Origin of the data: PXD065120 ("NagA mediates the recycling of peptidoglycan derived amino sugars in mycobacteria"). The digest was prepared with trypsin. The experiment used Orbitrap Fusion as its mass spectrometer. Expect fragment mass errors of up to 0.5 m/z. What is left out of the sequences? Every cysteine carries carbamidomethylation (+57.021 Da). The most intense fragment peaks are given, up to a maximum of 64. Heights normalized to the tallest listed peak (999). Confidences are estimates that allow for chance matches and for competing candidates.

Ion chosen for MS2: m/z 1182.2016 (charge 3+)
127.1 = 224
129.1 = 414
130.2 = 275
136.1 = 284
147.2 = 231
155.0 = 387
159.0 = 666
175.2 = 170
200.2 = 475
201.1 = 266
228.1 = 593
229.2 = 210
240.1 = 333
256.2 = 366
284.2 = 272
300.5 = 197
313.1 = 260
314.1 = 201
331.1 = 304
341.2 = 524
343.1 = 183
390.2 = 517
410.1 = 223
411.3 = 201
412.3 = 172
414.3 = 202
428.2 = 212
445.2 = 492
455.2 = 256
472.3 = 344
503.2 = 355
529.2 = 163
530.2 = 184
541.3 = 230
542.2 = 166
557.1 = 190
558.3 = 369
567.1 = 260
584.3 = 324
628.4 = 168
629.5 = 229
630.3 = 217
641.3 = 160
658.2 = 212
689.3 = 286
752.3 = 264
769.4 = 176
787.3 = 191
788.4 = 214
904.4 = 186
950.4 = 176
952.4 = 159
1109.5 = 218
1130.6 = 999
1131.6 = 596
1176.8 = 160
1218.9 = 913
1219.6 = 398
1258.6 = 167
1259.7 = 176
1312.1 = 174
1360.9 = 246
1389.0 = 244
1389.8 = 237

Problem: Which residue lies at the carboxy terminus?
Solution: Lysine [K].

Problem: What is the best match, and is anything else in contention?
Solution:
  GPWNEGQGPWPGGMEWEYVEKPESQWLGGEK, probability 99%

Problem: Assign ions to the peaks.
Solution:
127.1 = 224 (a_2)
129.1 = 414 (y_1-H2O)
130.2 = 275 (n/a)
136.1 = 284 (immonium Y)
147.2 = 231 (y_1)
155.0 = 387 (b_2)
159.0 = 666 (immonium W)
175.2 = 170 (n/a)
200.2 = 475 (n/a)
201.1 = 266 (n/a)
228.1 = 593 (b_4++)
229.2 = 210 (n/a)
240.1 = 333 (n/a)
256.2 = 366 (n/a)
284.2 = 272 (n/a)
300.5 = 197 (n/a)
313.1 = 260 (a_3)
314.1 = 201 (n/a)
331.1 = 304 (n/a)
341.2 = 524 (b_3)
343.1 = 183 (n/a)
390.2 = 517 (y_4)
410.1 = 223 (n/a)
411.3 = 201 (n/a)
412.3 = 172 (n/a)
414.3 = 202 (n/a)
428.2 = 212 (n/a)
445.2 = 492 (n/a)
455.2 = 256 (b_4)
472.3 = 344 (n/a)
503.2 = 355 (y_5)
529.2 = 163 (n/a)
530.2 = 184 (n/a)
541.3 = 230 (n/a)
542.2 = 166 (n/a)
557.1 = 190 (n/a)
558.3 = 369 (n/a)
567.1 = 260 (b_5-NH3)
584.3 = 324 (b_5)
628.4 = 168 (n/a)
629.5 = 229 (n/a)
630.3 = 217 (n/a)
641.3 = 160 (b_6)
658.2 = 212 (n/a)
689.3 = 286 (y_6)
752.3 = 264 (b_7-NH3)
769.4 = 176 (b_7)
787.3 = 191 (n/a)
788.4 = 214 (n/a)
904.4 = 186 (y_8)
950.4 = 176 (n/a)
952.4 = 159 (n/a)
1109.5 = 218 (b_10)
1130.6 = 999 (y_10)
1131.6 = 596 (y_10 13C)
1176.8 = 160 (n/a)
1218.9 = 913 (y_21++)
1219.6 = 398 (n/a)
1258.6 = 167 (y_11)
1259.7 = 176 (n/a)
1312.1 = 174 (y_22++ or b_23-H2O++)
1360.9 = 246 (n/a)
1389.0 = 244 (y_24++)
1389.8 = 237 (n/a)

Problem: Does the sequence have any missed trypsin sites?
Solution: Count: 0.

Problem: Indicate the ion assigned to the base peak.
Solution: The ion y_10 accounts for m/z 1130.6: the last 10 residues (PESQWLGGEK), charge 1+.

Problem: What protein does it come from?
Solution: Catalase (MSMEI_6052, I7FUD1), residues 236 to 266.